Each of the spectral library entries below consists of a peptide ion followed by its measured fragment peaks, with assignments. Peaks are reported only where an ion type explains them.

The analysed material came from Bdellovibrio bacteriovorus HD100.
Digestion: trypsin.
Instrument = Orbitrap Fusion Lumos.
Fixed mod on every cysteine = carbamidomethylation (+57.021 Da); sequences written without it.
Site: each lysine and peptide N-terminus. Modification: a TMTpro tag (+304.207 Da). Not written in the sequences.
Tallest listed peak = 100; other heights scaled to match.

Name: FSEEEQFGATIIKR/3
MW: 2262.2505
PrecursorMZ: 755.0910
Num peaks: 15
305.214 49 tag ion
452.282 70 b1
539.314 29 b2
668.354 32 b3
669.412 41 y9^2
703.478 26 y3-17
749.086 29 prec-18^3
797.400 71 b4
906.493 90 y13^2
926.439 77 b5
934.631 41 y5
1062.695 100 y7
1209.760 61 y8
1337.820 33 y9
1595.912 26 y11
How sure: near certain

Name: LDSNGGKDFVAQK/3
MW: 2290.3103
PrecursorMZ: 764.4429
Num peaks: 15
305.214 42 tag ion
418.298 45 b1
451.320 95 y1
533.326 85 b2
579.378 39 y2
592.361 26 a3
650.416 100 y3
698.387 54 b8^2
749.484 30 y4
821.456 37 b10^2
856.978 26 b11^2
880.004 24 y11^2
880.505 43 y11^2 M+1
896.553 37 y5
994.558 22 y6-17
How sure: near certain

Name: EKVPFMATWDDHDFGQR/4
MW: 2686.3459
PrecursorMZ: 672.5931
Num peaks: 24
159.091 23 immonium W
217.133 12 int. PF-28
245.128 22 int. PF
253.093 11 int. DH
360.197 13 y3
376.166 12 int. PFM
380.179 24 y6^2
433.782 23 b2^2
437.693 11 y7^2
483.316 96 b3^2
507.266 67 y4
605.375 100 b5^2
622.290 44 y5
670.893 47 b6^2
706.412 36 b7^2
747.932 17 b8-18^2
756.939 19 b8^2
759.348 40 y6
874.378 23 y7
989.403 30 y8
1175.477 22 y9
1276.527 10 y10
1347.560 13 y11
1722.731 17 y14
How sure: near certain

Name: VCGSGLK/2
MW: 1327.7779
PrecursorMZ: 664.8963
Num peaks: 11
305.214 43 tag ion
376.288 28 a1
404.284 51 b1
451.320 100 y1
564.316 17 b2
621.426 30 y3
708.369 15 b4
765.388 34 b5
765.479 21 y5
878.472 35 b6
925.508 68 y6
How sure: near certain

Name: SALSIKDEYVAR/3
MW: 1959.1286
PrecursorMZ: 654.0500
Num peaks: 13
305.214 13 tag ion
463.285 17 b2
508.286 28 y4
576.369 22 b3
637.329 100 y5
662.410 30 b7^2
726.935 38 b8^2
749.431 15 y10^2
752.359 13 y6
776.489 14 b5
808.465 27 b9^2
893.517 15 b11^2
1184.666 13 y7
How sure: near certain